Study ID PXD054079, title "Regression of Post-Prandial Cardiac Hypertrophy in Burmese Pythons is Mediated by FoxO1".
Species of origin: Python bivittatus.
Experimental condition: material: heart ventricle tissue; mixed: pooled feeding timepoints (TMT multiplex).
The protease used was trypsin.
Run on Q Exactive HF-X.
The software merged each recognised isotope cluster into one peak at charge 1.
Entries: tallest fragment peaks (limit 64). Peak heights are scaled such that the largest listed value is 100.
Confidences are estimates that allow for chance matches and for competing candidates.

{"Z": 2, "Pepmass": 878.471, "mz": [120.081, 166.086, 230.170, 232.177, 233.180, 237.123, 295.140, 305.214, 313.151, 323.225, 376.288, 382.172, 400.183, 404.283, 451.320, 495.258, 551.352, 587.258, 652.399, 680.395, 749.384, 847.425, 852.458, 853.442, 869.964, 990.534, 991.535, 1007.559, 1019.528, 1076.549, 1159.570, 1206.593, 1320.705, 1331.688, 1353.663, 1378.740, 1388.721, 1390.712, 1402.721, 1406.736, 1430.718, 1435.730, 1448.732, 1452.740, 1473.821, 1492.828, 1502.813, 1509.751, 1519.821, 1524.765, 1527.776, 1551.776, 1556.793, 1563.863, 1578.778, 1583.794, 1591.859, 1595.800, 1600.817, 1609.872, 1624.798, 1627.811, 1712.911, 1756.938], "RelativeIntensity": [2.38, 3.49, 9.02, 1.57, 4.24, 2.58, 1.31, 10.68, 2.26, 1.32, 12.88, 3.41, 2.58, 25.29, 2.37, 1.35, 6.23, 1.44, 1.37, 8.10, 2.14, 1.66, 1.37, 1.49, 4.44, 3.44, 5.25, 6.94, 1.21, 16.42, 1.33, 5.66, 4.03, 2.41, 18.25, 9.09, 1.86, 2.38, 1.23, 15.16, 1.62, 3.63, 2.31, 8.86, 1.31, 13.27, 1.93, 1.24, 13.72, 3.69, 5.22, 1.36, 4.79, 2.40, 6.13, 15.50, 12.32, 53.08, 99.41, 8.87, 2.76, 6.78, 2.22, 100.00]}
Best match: [TMTpro]-VFEGNRPTNSIAF
Match probability: 99%
Elemental formula: C73[13C]7H123N19[15N]2O23; Intensity explained: 26%; Protein match: Glucose-6-phosphate isomerase (GPI, A0A9F2WK37); Taxon: Python bivittatus; Specificity: one end was not made by the enzyme; Residues whose order the peaks leave open: N5-R6, P7-S10
Marked peaks:
| m/z | ion |
|---|---|
| 166.086 | y1 |
| 237.123 | y2 |
| 749.384 | y7 |
| 1019.528 | y9 |
| 1076.549 | y10 |
| 404.283 | b1 |
| 551.352 | b2 |
| 680.395 | b3 |
| 1007.559 | b6 |
| 1406.736 | b10 |
| 1519.821 | b11 |
| 990.534 | b6-NH3 |
| 1388.721 | b10-H2O |
| 376.288 | a1 |
| 652.399 | a3 |
| 1378.740 | a10 |
| 869.964 | p-NH3++ |
| 295.140 | int(PTN-H2O) |
| 313.151 | int(PTN) |
| 400.183 | int(PTNS) |
| 120.081 | Imm-F |
| 305.214 | cleaved tag |